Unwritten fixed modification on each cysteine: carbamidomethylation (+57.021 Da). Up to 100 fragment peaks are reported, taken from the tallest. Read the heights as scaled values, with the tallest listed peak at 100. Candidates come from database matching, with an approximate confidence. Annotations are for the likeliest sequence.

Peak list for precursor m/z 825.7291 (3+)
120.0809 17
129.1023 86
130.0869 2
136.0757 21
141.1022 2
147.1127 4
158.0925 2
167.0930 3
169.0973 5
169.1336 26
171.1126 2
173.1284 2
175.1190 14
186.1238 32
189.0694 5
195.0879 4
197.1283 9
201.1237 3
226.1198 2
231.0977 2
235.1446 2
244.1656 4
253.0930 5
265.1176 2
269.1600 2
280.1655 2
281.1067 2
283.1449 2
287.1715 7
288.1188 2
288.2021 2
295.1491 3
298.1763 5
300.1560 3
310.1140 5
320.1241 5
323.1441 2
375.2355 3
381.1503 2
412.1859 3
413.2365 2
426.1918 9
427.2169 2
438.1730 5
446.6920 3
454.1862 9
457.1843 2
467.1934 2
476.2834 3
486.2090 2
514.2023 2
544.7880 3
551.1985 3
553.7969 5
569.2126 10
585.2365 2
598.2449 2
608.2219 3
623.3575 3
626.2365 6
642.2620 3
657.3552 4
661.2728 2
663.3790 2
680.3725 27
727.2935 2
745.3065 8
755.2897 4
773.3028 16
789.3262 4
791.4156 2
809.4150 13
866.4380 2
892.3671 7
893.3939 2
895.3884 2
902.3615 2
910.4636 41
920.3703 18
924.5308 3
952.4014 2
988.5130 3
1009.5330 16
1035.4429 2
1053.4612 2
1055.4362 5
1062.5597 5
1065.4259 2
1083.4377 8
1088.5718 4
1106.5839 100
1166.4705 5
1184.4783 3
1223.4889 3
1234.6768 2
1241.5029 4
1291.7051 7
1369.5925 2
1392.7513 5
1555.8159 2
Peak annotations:
y1	175.1190
y2	288.2021
y3	375.2355
y4	476.2834
y5	623.3575
y6	680.3725
y7	809.4150
y8	910.4636
y9	1009.5330
y10	1106.5839
y10++	553.7969
y11	1234.6768
y12	1291.7051
y13	1392.7513
y14	1555.8159
b2	189.0694
b5	454.1862
b6	569.2126
b7	626.2365
b8	773.3028
b9	920.3703
b10	1083.4377
b11	1184.4783
b12	1241.5029
b13	1369.5925
y1-NH3	158.0925
y10-H2O	1088.5718
y10-H2O++	544.7880
b6-H2O	551.1985
b7-H2O	608.2219
b8-H2O	755.2897
b9-H2O	902.3615
b10-H2O	1065.4259
b11-H2O	1166.4705
b12-H2O	1223.4889
a5	426.1918
a7	598.2449
a8	745.3065
a10	1055.4362
internal GH-CO	167.0930
internal PV-CO	169.1336
internal VT-CO	173.1284
internal GK	186.1238
internal GH	195.0879
internal PV	197.1283
internal VT	201.1237
internal TE	231.0977
internal HD	253.0930
internal YT	265.1176
internal TGK-H2O	269.1600
internal PVT-H2O	280.1655
internal TGK	287.1715
internal TEG	288.1188
internal PVT	298.1763
internal GHD	310.1140
internal DGF	320.1241
internal GAGH	323.1441
internal AGHD	381.1503
internal FYT	412.1859
internal PVTE	427.2169
internal HDGF	457.1843
internal DGFF	467.1934
imm F	120.0809
imm Y	136.0757
Interpretation: MGAGHDGFFYTGKPVTEGFTSIR, 99%
Chemical formula: C112H163N29O33S; Monoisotopic mass: 2474.1689 Da; Explained intensity: 74%; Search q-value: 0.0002; Protein match: methylaspartate ammonia-lyase (TDE_2235, Q73KI3); Precursor neutral mass: 2474.165 Da; Stretches of unproven order: M1-G2, A3-H5

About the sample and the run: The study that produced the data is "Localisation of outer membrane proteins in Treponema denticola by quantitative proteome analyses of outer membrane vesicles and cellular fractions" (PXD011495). The sample originates from Treponema denticola ATCC 35405. The sample: strain: ATCC 35405. The enzyme used for digestion was trypsin. Instrument: Q Exactive.